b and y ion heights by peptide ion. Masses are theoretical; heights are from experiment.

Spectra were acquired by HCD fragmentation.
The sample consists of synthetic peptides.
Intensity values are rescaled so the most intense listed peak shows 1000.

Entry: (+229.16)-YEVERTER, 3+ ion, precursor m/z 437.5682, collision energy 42
175.119 (730) "y(1)"
281.159 (180) "y(4)^2+"
304.162 (150) "y(2)"
393.234 (740) "b(1)"
395.214 (230) "y(6)^2+"
405.209 (370) "y(3)"
453.748 (70) "b(5)^2+"
459.736 (100) "y(7)^2+"
504.272 (50) "b(6)^2+"
522.276 (1000) "b(2)"
568.793 (50) "b(7)^2+"
621.345 (200) "b(3)"
750.387 (40) "b(4)"

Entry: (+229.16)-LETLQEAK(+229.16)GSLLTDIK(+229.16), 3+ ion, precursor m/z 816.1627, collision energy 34
343.254 (412) "b(1)"
376.276 (368) "y(1)"
472.297 (265) "b(2)"
489.360 (1000) "y(2)"
573.345 (147) "b(3)"
604.387 (118) "y(3)"
686.429 (574) "b(4)"
705.434 (250) "y(4)"
714.927 (177) "b(9)^2+"
716.961 (103) "y(9)^2+"
752.479 (353) "y(10)^2+"
758.443 (265) "b(10)^2+"
814.487 (132) "b(5)"
814.985 (427) "b(11)^2+"
818.518 (221) "y(5)"
871.527 (309) "b(12)^2+"
881.030 (177) "y(12)^2+"
922.051 (88) "b(13)^2+"
931.603 (88) "y(6)"
937.572 (118) "y(13)^2+"
943.530 (177) "b(6)"
979.564 (941) "b(14)^2+"
988.096 (162) "y(14)^2+"
1014.567 (59) "b(7)"
1018.635 (74) "y(7)"
1036.106 (103) "b(15)^2+"
1052.617 (206) "y(15)^2+"
1075.656 (162) "y(8)"

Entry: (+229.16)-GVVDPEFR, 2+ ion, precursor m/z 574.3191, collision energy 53
175.119 (970) "y(1)"
287.192 (930) "b(1)"
322.187 (1000) "y(2)"
386.260 (740) "b(2)"
451.230 (30) "y(3)"
485.328 (210) "b(3)"
548.283 (360) "y(4)"
600.355 (430) "b(4)"

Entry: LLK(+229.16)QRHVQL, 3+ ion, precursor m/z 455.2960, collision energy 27
132.102 (150) "y(1)"
260.160 (120) "y(2)"
434.800 (160) "b(5)^2+"
503.330 (890) "b(6)^2+"
552.864 (1000) "b(7)^2+"
569.356 (260) "y(7)^2+"
616.893 (510) "b(8)^2+"
625.898 (200) "y(8)^2+"

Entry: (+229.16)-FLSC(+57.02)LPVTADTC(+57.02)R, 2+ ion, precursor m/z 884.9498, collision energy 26
175.119 (220) "y(1)"
377.239 (580) "b(1)"
436.197 (1000) "y(3)"
490.323 (390) "b(2)"
577.355 (130) "b(3)"
723.309 (70) "y(6)"
737.385 (300) "b(4)"
850.469 (730) "b(5)"
919.430 (670) "y(8)"
1032.514 (80) "y(9)"
1046.591 (100) "b(7)"
1147.638 (80) "b(8)"
1192.545 (110) "y(10)"
1279.577 (240) "y(11)"
1333.702 (260) "b(10)"
1392.661 (170) "y(12)"

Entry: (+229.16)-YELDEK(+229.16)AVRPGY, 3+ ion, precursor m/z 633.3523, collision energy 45
182.081 (110) "y(1)"
239.103 (150) "y(2)"
336.155 (860) "y(3)"
393.234 (550) "b(1)"
492.257 (160) "y(4)"
510.314 (180) "y(7)^2+"
522.276 (1000) "b(2)"
574.835 (500) "y(8)^2+"
591.325 (90) "y(5)"
618.847 (530) "b(6)^2+"
632.348 (100) "y(9)^2+"
635.360 (400) "b(3)"
654.366 (410) "b(7)^2+"
662.362 (290) "y(6)"
688.890 (80) "y(10)^2+"
703.900 (320) "b(8)^2+"
750.387 (910) "b(4)"
753.412 (190) "y(11)^2+"
879.430 (240) "b(5)"

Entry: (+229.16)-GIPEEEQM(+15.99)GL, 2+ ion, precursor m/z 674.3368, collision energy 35
132.102 (20) "y(1)"
189.123 (80) "y(2)"
287.192 (150) "b(1)"
336.159 (210) "y(3)"
400.276 (1000) "b(2)"
464.217 (20) "y(4)"
497.328 (20) "b(3)"
626.371 (490) "b(4)"
755.414 (540) "b(5)"
884.456 (400) "b(6)"
1012.515 (220) "b(7)"

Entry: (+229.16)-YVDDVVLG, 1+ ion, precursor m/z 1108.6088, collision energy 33
393.234 (260) "b(1)"
492.302 (150) "b(2)"
607.329 (280) "b(3)"
722.356 (1000) "b(4)"
821.424 (530) "b(5)"
920.493 (410) "b(6)"
1033.577 (120) "b(7)"

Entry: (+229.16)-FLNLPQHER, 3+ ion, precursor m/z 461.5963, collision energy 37
175.119 (190) "y(1)"
221.114 (30) "y(3)^2+"
304.162 (80) "y(2)"
333.670 (130) "y(5)^2+"
377.239 (430) "b(1)"
441.220 (260) "y(3)"
490.323 (490) "b(2)"
569.279 (220) "y(4)"
604.366 (1000) "b(3)"
666.332 (700) "y(5)"
717.450 (110) "b(4)"
779.416 (20) "y(6)"
893.459 (10) "y(7)"

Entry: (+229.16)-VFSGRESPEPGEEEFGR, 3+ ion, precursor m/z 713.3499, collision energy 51
175.119 (880) "y(1)"
232.140 (240) "y(2)"
329.239 (1000) "b(1)"
379.209 (550) "y(3)"
388.734 (100) "b(5)^2+"
412.183 (30) "y(7)^2+"
453.256 (30) "b(6)^2+"
476.307 (560) "b(2)"
496.772 (70) "b(7)^2+"
508.251 (240) "y(4)"
563.339 (340) "b(3)"
609.819 (130) "b(9)^2+"
620.361 (240) "b(4)"
637.294 (150) "y(5)"
658.346 (30) "b(10)^2+"
686.857 (30) "b(11)^2+"
751.378 (40) "b(12)^2+"
766.337 (50) "y(6)"
823.358 (180) "y(7)"
920.411 (340) "y(8)"
1146.506 (60) "y(10)"
1233.538 (20) "y(11)"

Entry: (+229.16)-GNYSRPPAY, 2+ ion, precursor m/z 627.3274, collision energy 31
182.081 (30) "y(1)"
253.118 (20) "y(2)"
287.192 (60) "b(1)"
350.171 (160) "y(3)"
401.235 (110) "b(2)"
404.219 (300) "b(5)^2+"
447.224 (1000) "y(4)"
452.746 (40) "b(6)^2+"
501.272 (20) "b(7)^2+"
536.790 (150) "b(8)^2+"
564.298 (250) "b(3)"
603.325 (40) "y(5)"
651.330 (160) "b(4)"
690.357 (100) "y(6)"
807.431 (320) "b(5)"
853.420 (100) "y(7)"
967.463 (90) "y(8)"

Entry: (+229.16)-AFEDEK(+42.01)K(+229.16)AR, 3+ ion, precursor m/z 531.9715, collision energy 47
175.119 (1000) "y(1)"
246.156 (120) "y(2)"
301.207 (530) "b(1)"
302.211 (40) "y(3)^2+"
387.263 (160) "y(4)^2+"
448.276 (280) "b(2)"
451.785 (490) "y(5)^2+"
509.298 (80) "y(6)^2+"
573.819 (50) "y(7)^2+"
577.318 (250) "b(3)"
603.414 (40) "y(3)"
647.354 (120) "y(8)^2+"
674.879 (50) "b(7)^2+"
692.345 (610) "b(4)"
821.388 (120) "b(5)"
902.562 (30) "y(5)"
991.493 (50) "b(6)"
1017.589 (60) "y(6)"
1146.632 (30) "y(7)"